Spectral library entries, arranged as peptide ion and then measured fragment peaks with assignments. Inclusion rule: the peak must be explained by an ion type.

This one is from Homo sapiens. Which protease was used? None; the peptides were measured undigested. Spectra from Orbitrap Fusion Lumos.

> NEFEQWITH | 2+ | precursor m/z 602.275
101.071 3 "immonium Q"
102.055 7 "immonium E"
110.072 6 "immonium H"
120.081 19 "immonium F"
156.077 19 "y1"
159.092 3 "immonium W"
216.099 37 "a2"
226.083 15 "b2-H2O"
227.067 3 "b2-NH3"
239.114 6 "y2-H2O"
244.093 38 "b2"
249.124 5 "EF-CO internal"
257.125 33 "y2"
259.109 2 "EF-H2O internal"
277.119 5 "EF internal"
370.210 19 "y3"
373.151 2 "b3-H2O"
374.136 3 "b3-NH3"
391.163 14 "b3"
401.220 2 "WIT internal"
405.178 9 "FEQ internal"
426.179 3 "EQW-H2O internal"
444.189 4 "EQW internal"
520.206 3 "b4"
556.290 24 "y4"
591.258 9 "FEQW internal"
666.338 6 "y5-H2O"
667.322 15 "y5-NH3"
684.349 22 "y5"
795.382 11 "y6-H2O"
813.392 43 "y6"
960.461 100 "y7"
1071.493 3 "y8-H2O"
Assignment confidence: confident

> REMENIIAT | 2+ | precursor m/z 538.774
102.055 1 "y1-H2O"
120.066 5 "y1"
157.134 1 "IA-CO internal"
173.093 9 "y2-H2O"
185.129 2 "IA internal"
191.103 10 "y2"
286.177 3 "y3-H2O"
546.236 2 "b4"
660.279 45 "b5"
745.369 22 "a6"
773.364 100 "b6"
858.453 15 "a7"
886.448 51 "b7"
929.490 3 "a8"
957.485 11 "b8"
Assignment confidence: confident

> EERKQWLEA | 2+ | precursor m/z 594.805
159.092 2 "immonium W"
201.088 5 "y2-H2O"
219.098 1 "y2"
543.290 1 "b4"
671.350 3 "b5"
829.435 4 "a6"
839.416 2 "b6-H2O"
857.429 7 "b6"
930.518 2 "y7"
942.518 14 "a7"
952.496 5 "b7-H2O"
970.513 14 "b7"
1059.555 3 "y8"
1071.561 5 "a8"
1081.545 5 "b8-H2O"
1099.552 11 "b8"
1188.605 100 "precursor"
Assignment confidence: confident

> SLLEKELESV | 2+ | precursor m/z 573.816
102.055 5 "immonium E"
118.087 11 "y1"
173.129 68 "a2"
201.124 35 "b2"
205.119 40 "y2"
314.209 8 "b3"
334.162 5 "y3"
371.230 4 "LEK internal"
443.252 3 "b4"
500.273 16 "LEKE internal"
700.390 9 "b6"
704.387 11 "y6"
813.475 18 "b7"
815.418 7 "y7-H2O"
833.428 46 "y7"
914.522 4 "a8"
924.509 5 "b8-H2O"
928.500 16 "y8-H2O"
942.517 35 "b8"
946.512 100 "y8"
1011.540 8 "b9-H2O"
1029.550 17 "b9"
Assignment confidence: confident

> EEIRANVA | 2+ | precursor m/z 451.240
102.055 2 "a1"
186.088 2 "AN internal"
189.124 6 "y2"
231.098 8 "a2"
241.083 6 "b2-H2O"
259.093 5 "b2"
270.193 2 "IR internal"
342.190 11 "RAN internal"
354.167 5 "b3-H2O"
455.274 6 "IRAN internal"
510.269 23 "b4-H2O"
513.280 8 "y5-NH3"
528.279 2 "b4"
530.306 9 "y5"
571.322 1 "a5"
581.306 18 "b5-H2O"
599.317 2 "b5"
626.364 9 "y6-NH3"
643.391 27 "y6"
685.365 6 "a6"
695.349 100 "b6-H2O"
713.360 64 "b6"
772.434 7 "y7"
784.434 18 "a7"
794.418 22 "b7-H2O"
812.429 11 "b7"
Assignment confidence: confident